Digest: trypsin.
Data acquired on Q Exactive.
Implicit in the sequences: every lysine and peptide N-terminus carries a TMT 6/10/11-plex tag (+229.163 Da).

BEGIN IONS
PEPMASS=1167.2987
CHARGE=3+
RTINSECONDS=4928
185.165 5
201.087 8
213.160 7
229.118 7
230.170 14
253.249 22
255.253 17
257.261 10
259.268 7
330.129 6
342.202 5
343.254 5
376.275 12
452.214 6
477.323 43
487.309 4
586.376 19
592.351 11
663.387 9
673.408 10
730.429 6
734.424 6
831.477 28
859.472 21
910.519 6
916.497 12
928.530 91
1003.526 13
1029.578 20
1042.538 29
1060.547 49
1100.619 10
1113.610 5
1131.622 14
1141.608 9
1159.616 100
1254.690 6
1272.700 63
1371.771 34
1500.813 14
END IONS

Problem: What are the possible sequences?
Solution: ISGVSGEGSGVIVESSLVAEEAIATPPAADTK (very strong)

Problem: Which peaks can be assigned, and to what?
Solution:
376.275: y1 +K
477.323: y2 +T
592.351: y3 +D
663.387: y4 +A
734.424: y5 +A
831.477: y6 +P
928.530: y7 +P
1029.578: y8 +T
1100.619: y9 +A
343.254: b1 +I
487.309: b3 +SG
586.376: b4 +V
673.408: b5 +S
730.429: b6 +G
859.472: b7 +E
916.497: b8 +G
1003.526: b9 +S
1060.547: b10 +G
1159.616: b11 +V
1272.700: b12 +I
1371.771: b13 +V
1500.813: b14 +E
910.519: y7-H2O
1042.538: b10-H2O
1141.608: b11-H2O
1254.690: b12-H2O
1131.622: a11
185.165: internal VI-CO
201.087: internal AE
213.160: internal VI
229.118: internal VE
330.129: internal AEE
342.202: internal IVE
452.214: internal PPAAD
230.170: tag ion

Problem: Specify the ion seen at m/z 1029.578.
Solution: m/z 1029.578 is identified as y8, representing the last 8 residues (TPPAADTK), charge 1+.

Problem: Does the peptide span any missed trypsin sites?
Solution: No missed sites.

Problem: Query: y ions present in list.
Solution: y1, y2, y3, y4, y5, y6, y7, y8 and y9.